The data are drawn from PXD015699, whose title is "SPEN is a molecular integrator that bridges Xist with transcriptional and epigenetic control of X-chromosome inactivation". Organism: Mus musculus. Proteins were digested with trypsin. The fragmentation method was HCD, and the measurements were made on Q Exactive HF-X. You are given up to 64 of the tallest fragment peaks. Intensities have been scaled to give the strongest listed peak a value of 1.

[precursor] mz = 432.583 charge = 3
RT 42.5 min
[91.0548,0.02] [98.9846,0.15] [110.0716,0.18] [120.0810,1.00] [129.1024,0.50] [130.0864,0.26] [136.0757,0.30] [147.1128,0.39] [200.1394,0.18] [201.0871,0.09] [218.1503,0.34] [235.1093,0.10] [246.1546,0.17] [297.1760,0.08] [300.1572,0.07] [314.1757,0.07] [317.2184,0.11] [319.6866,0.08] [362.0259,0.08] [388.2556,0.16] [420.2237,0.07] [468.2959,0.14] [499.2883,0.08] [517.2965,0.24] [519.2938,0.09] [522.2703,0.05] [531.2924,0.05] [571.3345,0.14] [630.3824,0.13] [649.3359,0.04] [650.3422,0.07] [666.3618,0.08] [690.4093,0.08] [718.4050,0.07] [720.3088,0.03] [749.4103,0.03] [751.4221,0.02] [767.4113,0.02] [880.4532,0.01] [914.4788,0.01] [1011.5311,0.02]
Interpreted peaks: immonium F 120.0810; y1-H2O 129.1024; y1 147.1128; y2 218.1503; immonium Y 136.0757; y1-NH3 130.0864; y5 517.2965; y2-H2O 200.1394; y4 388.2556; y6 630.3824; y3 317.2184; b4 519.2938; EA internal 201.0871; y5-H2O 499.2883; b5 666.3618; b3 420.2237; EAV internal 300.1572; b9-NH3^2 531.2924; b5-NH3 649.3359
Sequence: YKQVFIEAVAK
Confidence in the match: 0.99
Lower-ranked matches: -
Bonds covered: 8 of 10
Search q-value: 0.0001
Organism: Mus musculus
Precursor neutral mass: 1294.727 Da
Residues whose order the peaks leave open: Y1-Q3